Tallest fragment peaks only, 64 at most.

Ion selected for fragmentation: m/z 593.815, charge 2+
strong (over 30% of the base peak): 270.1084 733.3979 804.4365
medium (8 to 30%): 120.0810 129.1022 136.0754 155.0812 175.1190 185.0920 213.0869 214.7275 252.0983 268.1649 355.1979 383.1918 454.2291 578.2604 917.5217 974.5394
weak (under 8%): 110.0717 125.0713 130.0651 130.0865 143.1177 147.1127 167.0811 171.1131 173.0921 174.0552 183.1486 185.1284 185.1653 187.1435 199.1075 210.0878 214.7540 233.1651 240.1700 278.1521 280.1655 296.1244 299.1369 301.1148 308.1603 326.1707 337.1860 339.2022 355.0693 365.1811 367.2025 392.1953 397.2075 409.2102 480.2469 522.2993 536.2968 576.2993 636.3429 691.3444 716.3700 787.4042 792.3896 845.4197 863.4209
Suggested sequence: DPGLAPNSFLR
P(correct): 99%
Formula: C53H83N15O16
Backbone bonds with an ion: 8 of 10
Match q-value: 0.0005
Protein's organism: Brachypodium distachyon
Observed mass: 1185.615 Da
Residues the ladder does not order: S8-L10
Marked peaks: {"y1+": 175.1190, "y4+": 522.2993, "y5+": 636.3429, "y6+": 733.3979, "y6++": 367.2025, "y7+": 804.4365, "y8+": 917.5217, "y9+": 974.5394, "y10++": 536.2968, "b2+": 213.0869, "b3+": 270.1084, "b4+": 383.1918, "b5+": 454.2291, "y6-NH3+": 716.3700, "y7-NH3+": 787.4042, "b3-H2O+": 252.0983, "b4-H2O+": 365.1811, "a2+": 185.0920, "a4+": 355.1979, "int GL-CO": 143.1177, "int PG": 155.0812, "int GL": 171.1131, "int LA": 185.1284, "int PGL": 268.1649, "int PNS": 299.1369, "int PGLA": 339.2022, "F immonium": 120.0810}

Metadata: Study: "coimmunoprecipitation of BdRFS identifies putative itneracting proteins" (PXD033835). Taxonomy: Brachypodium distachyon. The sample: material: leaf; health: healthy; extract: co-immunoprecipitation eluate, in-gel trypsin digest. Enzymatic digestion was performed using trypsin. The data come from Q Exactive HF. Note that fragments of known charge are reported as if singly charged.